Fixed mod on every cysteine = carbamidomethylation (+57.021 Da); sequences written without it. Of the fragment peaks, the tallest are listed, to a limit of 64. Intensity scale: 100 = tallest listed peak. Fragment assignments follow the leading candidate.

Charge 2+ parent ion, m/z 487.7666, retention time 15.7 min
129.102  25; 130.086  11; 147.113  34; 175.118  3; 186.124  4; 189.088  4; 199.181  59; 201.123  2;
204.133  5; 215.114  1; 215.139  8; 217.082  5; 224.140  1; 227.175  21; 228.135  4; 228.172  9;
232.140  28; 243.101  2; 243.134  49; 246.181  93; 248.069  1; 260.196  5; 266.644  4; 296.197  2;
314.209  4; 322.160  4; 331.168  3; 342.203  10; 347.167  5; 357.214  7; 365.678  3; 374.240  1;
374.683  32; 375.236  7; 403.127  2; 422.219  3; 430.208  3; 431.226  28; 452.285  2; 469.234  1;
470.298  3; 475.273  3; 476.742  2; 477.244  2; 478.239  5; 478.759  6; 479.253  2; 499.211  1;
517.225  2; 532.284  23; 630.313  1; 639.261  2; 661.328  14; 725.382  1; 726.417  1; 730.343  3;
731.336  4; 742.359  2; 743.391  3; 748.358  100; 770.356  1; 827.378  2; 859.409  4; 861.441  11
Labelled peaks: [(175.118, "y1 +R"), (232.140, "y2 +G"), (347.167, "y3 +D"), (532.284, "y5 +GK"), (266.644, "y5^2"), (661.328, "y6 +E"), (331.168, "y6^2"), (748.358, "y7 +S"), (374.683, "y7^2"), (861.441, "y8 +L"), (431.226, "y8^2"), (227.175, "b2 +LL"), (314.209, "b3 +S"), (743.391, "b7"), (215.114, "y2-NH3"), (322.160, "y6-H2O^2"), (730.343, "y7-H2O"), (731.336, "y7-NH3"), (365.678, "y7-H2O^2"), (422.219, "y8-H2O^2"), (296.197, "b3-H2O"), (725.382, "b7-H2O"), (199.181, "a2"), (478.759, "precursor-H2O^2"), (479.253, "precursor-NH3^2"), (186.124, "internal-GK"), (189.088, "internal-SE-CO"), (201.123, "internal-LS"), (217.082, "internal-SE")]
Proposed peptide: LLSEGKDGR (99%)
Modified residues: none
Molecular formula: C40H71N13O15
Calculated monoisotopic mass: 973.5193 Da
Precursor mass error: -0.6 ppm
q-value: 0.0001
Order taken from the database: G5-K6

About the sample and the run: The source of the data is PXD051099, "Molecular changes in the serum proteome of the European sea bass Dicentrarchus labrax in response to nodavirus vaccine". Species: Dicentrarchus labrax. The study characterises the serum proteome of European sea bass by shotgun proteomics and compares serum from fish vaccinated against red-spotted grouper nervous necrosis nodavirus (RGNNV) with serum from unvaccinated fish. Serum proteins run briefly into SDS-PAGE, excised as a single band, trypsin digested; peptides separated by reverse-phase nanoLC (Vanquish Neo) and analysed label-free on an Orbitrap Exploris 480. The sample: material: blood serum. The protease used was trypsin. The peptides were measured on Orbitrap Exploris 480.